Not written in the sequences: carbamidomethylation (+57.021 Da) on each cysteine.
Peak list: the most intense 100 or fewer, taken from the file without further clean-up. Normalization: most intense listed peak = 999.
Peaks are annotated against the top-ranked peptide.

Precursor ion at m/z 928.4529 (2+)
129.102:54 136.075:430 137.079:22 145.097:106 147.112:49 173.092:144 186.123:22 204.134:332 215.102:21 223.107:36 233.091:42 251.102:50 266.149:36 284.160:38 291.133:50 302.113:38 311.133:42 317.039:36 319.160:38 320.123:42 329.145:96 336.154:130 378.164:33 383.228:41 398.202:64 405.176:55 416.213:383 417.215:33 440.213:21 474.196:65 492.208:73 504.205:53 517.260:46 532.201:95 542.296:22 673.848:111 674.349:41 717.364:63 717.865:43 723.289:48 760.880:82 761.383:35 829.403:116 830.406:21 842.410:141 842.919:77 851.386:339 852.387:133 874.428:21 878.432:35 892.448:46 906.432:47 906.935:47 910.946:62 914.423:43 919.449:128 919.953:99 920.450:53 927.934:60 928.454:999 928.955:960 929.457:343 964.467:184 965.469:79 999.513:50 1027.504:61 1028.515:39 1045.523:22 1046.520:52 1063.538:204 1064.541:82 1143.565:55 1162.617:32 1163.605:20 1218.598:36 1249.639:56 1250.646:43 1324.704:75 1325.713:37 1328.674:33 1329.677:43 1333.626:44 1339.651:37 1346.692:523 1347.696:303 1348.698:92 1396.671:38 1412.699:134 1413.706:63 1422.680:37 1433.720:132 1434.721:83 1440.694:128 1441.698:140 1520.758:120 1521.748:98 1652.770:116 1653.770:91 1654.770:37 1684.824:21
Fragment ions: -
Candidate peptides: none found
Neutral mass: 1854.891 Da

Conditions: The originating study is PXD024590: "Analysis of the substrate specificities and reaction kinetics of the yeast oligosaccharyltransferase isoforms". Sample from Saccharomyces cerevisiae. The sample: strain: BY4742 derivative; material: purified oligosaccharyltransferase complex; genotype: OST3 complex only (ost6 deletion, OST3 overexpression, OST4-1D4 tag); extract: tryptic peptides, EndoH deglycosylated. Protein cleavage by trypsin. Acquisition: HCD on Q Exactive.